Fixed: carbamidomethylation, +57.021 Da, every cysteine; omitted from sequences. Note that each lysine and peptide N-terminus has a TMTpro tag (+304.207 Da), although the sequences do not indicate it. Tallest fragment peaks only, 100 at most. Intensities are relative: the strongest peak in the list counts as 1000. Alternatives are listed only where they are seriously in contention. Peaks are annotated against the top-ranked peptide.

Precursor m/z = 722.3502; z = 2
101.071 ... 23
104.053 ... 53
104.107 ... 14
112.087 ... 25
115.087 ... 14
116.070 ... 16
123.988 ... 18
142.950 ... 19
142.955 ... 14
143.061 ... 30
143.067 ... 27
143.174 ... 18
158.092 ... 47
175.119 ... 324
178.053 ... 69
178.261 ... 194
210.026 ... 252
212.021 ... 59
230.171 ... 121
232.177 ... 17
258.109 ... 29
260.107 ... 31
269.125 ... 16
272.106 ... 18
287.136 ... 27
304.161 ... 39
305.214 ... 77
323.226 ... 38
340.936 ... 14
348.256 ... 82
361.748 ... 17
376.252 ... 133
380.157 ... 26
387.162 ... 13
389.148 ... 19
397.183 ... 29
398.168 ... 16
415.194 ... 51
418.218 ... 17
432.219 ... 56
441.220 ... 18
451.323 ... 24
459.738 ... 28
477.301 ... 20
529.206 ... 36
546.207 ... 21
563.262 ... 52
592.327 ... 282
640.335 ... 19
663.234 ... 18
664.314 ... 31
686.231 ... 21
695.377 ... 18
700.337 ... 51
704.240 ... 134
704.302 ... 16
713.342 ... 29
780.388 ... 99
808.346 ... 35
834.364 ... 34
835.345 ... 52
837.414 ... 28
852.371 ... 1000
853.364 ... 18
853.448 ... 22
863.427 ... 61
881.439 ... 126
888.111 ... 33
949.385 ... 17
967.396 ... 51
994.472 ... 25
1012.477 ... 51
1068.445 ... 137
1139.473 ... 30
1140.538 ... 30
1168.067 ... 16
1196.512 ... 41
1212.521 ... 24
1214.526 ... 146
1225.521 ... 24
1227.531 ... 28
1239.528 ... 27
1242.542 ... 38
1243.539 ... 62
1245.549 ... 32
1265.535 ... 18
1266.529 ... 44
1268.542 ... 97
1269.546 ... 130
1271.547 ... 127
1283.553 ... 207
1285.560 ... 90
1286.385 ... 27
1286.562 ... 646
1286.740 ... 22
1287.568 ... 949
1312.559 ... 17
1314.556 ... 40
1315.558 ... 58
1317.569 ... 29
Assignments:
852.371 y7
175.119 y1
592.327 b3
1068.445 y9
376.252 b1
881.439 b6
780.388 b5
348.256 a1
305.214 intact tag
863.427 b6-H2O
432.219 y3
104.053 imm(M)
835.345 y7-NH3
563.262 y4
967.396 y8
1012.477 b7
415.194 y3-NH3
158.092 y1-NH3
304.161 y2
834.364 y7-H2O
664.314 y5
1140.538 b8
713.342 parent-H2O^2
287.136 y2-NH3
112.087 imm(R-NH3)
994.472 b7-H2O
101.071 imm(Q)
477.301 b2
389.148 internal MQE
949.385 y8-H2O
704.302 y6-NH3
Call: ATDMGTMQER
How sure: 99%
Mods: only the fixed ones
Explained intensity: 40%
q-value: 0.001
Protein match: ATP synthase F(1) complex catalytic subunit beta, mitochondrial (Atp5f1b, P56480)
Organism: Mus musculus
Precursor neutral mass: 1442.686 Da
Order not shown by the fragments: M4-G5

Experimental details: Derived from Mus musculus. Experimental condition: material: heart. Digestion: trypsin. Spectra from Orbitrap Fusion Lumos, fragmentation method HCD.